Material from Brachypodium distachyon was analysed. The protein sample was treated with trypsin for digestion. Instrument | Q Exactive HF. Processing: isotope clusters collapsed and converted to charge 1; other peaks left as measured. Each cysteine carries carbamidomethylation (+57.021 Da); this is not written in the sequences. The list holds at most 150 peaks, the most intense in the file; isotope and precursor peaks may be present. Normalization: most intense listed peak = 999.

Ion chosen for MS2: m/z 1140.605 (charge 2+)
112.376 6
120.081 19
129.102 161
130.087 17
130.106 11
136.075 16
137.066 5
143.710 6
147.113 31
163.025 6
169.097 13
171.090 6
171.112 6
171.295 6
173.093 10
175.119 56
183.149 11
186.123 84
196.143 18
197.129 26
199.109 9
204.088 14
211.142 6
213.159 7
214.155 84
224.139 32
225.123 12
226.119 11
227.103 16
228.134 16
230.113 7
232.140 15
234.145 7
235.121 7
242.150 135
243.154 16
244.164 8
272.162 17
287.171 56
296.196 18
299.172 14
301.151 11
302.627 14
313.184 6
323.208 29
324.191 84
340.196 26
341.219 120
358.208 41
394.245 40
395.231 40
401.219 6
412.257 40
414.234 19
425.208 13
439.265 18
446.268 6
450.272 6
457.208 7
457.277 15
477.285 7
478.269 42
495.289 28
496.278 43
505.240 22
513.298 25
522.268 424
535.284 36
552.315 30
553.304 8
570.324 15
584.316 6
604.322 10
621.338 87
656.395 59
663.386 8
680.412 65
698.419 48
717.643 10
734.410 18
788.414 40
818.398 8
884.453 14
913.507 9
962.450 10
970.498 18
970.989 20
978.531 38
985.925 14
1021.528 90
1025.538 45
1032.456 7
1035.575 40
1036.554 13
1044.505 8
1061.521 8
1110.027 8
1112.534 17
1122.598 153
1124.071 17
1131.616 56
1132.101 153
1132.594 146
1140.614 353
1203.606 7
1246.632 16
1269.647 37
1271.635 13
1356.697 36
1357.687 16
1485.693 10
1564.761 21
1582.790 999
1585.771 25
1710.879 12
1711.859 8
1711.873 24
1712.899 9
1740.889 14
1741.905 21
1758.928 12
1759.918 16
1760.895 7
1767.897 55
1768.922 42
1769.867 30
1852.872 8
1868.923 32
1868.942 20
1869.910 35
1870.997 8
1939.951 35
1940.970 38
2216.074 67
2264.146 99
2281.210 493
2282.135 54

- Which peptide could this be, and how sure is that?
  QLVATGKPESFSGPFLVPSYR (99%)

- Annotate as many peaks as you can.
  imm. F: 120.081
imm. Y: 136.075
internal VA: 171.112
internal AT: 173.093
y1: 175.119
internal GK: 186.123
internal VP: 197.129
internal PE-CO: 199.109
internal LV: 213.159
a2: 214.155
b2-H2O: 224.139
b2-NH3: 225.123
internal PE: 227.103
internal ATG: 230.113
b2: 242.150
b2 M+1: 243.154
internal VAT: 272.162
internal TGK: 287.171
b3-H2O: 323.208
b3-NH3: 324.191
b3: 341.219
internal ATGK: 358.208
b4-H2O: 394.245
b4-NH3: 395.231
b4: 412.257
y3: 425.208
internal PFLV: 457.277
b5-H2O: 495.289
b5-NH3: 496.278
y4-NH3: 505.240
b5: 513.298
y4: 522.268
b6-H2O: 552.315
b6-NH3: 553.304
b6: 570.324
y5: 621.338
b7-H2O: 680.412
b7: 698.419
y6: 734.410
y16++: 884.453
y18++: 970.498
y8: 978.531
y9: 1035.575
y10: 1122.598
prec-H2O++: 1131.616
prec-NH3++: 1132.101
prec-NH3++ M+1: 1132.594
y11: 1269.647
y12: 1356.697
y14-H2O: 1564.761
y14: 1582.790
y15: 1710.879
b17-NH3: 1741.905
b17: 1758.928
b17 M+1: 1759.918
y16: 1767.897
y17: 1868.942
y18: 1939.951
y18 M+1: 1940.970

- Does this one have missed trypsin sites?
  No site was missed.

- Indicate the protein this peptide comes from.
  33 kDa subunit of oxygen evolving system of photosystem II (LOC100827507, I1H3F3), residues 213 to 233.

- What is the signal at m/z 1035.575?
  You are looking at y9 at m/z 1035.575, which corresponds to the last 9 residues (GPFLVPSYR), charge 1+.

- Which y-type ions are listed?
  y1, y3, y4, y5, y6, y8, y9, y10, y11, y12, y14, y15, y16, y17 and y18.